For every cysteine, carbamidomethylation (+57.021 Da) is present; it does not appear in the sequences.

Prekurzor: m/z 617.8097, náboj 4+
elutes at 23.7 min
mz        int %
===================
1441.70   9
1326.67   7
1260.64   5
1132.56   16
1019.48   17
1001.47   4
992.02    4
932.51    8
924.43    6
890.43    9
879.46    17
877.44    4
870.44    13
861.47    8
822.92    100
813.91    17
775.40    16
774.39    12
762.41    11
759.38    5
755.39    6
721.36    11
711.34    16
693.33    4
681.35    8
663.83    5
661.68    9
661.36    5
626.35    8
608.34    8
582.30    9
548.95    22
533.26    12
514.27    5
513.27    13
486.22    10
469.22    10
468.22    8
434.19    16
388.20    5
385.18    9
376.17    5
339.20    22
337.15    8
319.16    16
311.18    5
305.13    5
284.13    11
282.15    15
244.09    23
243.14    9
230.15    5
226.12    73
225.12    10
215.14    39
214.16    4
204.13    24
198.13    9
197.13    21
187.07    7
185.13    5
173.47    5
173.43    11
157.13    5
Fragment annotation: 187.07: int GE; 198.13: int PQ-CO; 204.13: y_2; 215.14: a_2; 225.12: b_2-H2O; 226.12: int PQ; 230.15: int TK; 243.14: b_2; 244.09: int GGE; 282.15: b_3-H2O; 284.13: int GEP; 319.16: y_3; 385.18: int PGET; 388.20: y_7²⁺; 434.19: y_4; 486.22: b_5; 513.27: int PGETK; 533.26: y_5; 548.95: y_15³⁺; 661.36: y_6; 661.68: y_18³⁺; 681.35: y_12²⁺; 693.33: b_7-H2O; 711.34: b_7; 774.39: y_14²⁺; 775.40: y_7; 813.91: y_15-H2O²⁺; 822.92: y_15²⁺; 870.44: y_16-H2O²⁺; 879.46: y_16²⁺; 890.43: y_8; 992.02: y_18²⁺; 1001.47: y_9-H2O; 1019.48: y_9; 1132.56: y_10; 1260.64: y_11
Candidates:
- EIGGEPQIPGETKIEDNKVDDGK (prob. 99%)
PTMs: none | Theoretical neutral mass: 2467.2078 Da | Error: +0.8 ppm | Share of listed intensity explained: 73% | Bonds covered: 16 of 22 | From protein: Lipoprotein (HMPREF0397_1166, D5RD81) | Residues: 34-56 | Measured neutral mass: 2467.210 Da

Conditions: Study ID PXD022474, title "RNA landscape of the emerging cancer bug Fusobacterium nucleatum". Species of origin: Fusobacterium nucleatum subsp. nucleatum ATCC 23726. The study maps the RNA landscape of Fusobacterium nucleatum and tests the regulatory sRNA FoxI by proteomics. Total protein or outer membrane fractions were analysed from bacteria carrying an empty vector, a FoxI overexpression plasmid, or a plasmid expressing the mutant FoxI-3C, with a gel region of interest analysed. Sample details: strain: ATCC 23726. Digestion was done with trypsin. The spectra come from Orbitrap Fusion, and fragmentation was by HCD.